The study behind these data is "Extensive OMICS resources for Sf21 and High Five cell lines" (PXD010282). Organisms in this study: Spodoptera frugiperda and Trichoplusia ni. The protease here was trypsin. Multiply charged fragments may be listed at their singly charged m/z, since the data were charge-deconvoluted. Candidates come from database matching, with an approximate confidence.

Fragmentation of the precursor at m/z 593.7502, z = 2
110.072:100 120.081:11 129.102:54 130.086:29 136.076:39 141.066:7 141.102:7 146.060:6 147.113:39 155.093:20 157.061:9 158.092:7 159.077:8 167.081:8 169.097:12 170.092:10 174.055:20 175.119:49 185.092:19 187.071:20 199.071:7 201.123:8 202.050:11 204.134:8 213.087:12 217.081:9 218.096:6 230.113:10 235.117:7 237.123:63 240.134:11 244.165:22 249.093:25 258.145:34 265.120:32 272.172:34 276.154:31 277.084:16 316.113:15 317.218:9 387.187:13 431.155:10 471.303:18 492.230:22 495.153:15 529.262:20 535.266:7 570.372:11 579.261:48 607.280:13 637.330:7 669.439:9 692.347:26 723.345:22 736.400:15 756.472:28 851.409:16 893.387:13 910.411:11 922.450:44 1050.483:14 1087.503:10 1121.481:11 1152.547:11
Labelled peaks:
147.11 y1
276.15 y2
492.23 y4
579.26 y5
692.35 y6
910.41 y7
277.08 b2
495.15 b3
129.10 y1-H2O
130.09 y1-NH3
258.15 y2-H2O
387.19 y3-H2O
893.39 y7-NH3
213.09 b2-CH4SO
431.16 b3-CH4SO
249.09 a2
Likeliest peptide: M(ox)EW(diox)LSSEEK (90%)
Elemental formula: C49H75N11O21S | Calculated mass: 1185.4860 Da | Intensity explained: 32% | Bonds covered: 6 of 8 | Order not shown by the fragments: M1-E2, S6-E7